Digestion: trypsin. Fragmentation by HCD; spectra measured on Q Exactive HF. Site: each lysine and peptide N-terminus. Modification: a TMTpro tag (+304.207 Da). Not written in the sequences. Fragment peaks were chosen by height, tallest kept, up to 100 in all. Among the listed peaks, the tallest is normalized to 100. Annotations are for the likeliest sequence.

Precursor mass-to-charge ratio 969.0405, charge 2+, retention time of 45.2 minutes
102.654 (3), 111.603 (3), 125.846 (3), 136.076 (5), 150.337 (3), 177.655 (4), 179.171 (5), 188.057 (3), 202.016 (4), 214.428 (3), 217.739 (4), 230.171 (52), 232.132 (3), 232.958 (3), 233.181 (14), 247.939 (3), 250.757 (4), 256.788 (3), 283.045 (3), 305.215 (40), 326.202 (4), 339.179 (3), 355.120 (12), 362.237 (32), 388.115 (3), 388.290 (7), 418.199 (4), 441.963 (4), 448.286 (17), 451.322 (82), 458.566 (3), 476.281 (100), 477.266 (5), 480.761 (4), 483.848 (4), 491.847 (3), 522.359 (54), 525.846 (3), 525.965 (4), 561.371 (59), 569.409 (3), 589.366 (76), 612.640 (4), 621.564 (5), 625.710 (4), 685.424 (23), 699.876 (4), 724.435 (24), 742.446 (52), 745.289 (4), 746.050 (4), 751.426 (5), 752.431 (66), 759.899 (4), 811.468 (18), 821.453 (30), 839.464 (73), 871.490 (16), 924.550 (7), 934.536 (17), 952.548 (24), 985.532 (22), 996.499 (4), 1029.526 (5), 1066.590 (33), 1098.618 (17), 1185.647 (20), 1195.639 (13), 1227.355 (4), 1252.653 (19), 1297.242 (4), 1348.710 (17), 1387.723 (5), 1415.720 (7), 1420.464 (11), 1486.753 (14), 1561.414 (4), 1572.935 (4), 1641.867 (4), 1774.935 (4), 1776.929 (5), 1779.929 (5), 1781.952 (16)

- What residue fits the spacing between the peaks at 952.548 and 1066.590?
  Taking the difference yields 114.042, in agreement with asparagine (N), residue mass 114.043.

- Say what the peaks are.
  476.281 → b2
451.322 → y1
589.366 → b3
839.464 → b5
752.431 → b4
561.371 → a3
522.359 → y2
742.446 → y4
305.215 → intact tag
1066.590 → b7
362.237 → b1
821.453 → b5-H2O
952.548 → b6
724.435 → y4-H2O
685.424 → y3
985.532 → y6
1185.647 → y8
1252.653 → b9
811.468 → a5
448.286 → a2
934.536 → b6-H2O
1348.710 → y9
1098.618 → y7
871.490 → y5
1486.753 → b11
1195.639 → b8
924.550 → a6
1415.720 → b10
1387.723 → a10
136.076 → Imm-Y

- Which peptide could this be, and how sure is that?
  GNIYSLNEGYAK (prob. 0.99)

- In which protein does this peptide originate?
  Fructose-1,6-bisphosphatase 1 (Fbp1, Q9QXD6), residues 207 to 218; the same sequence is also encoded elsewhere (other genes: 1).

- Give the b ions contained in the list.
  b1, b2, b3, b4, b5, b6, b7, b8, b9, b10 and b11.

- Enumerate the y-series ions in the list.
  y1, y2, y3, y4, y5, y6, y7, y8 and y9.

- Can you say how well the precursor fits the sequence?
  The mass error is +5.8 ppm, as the calculated m/z is 969.0348.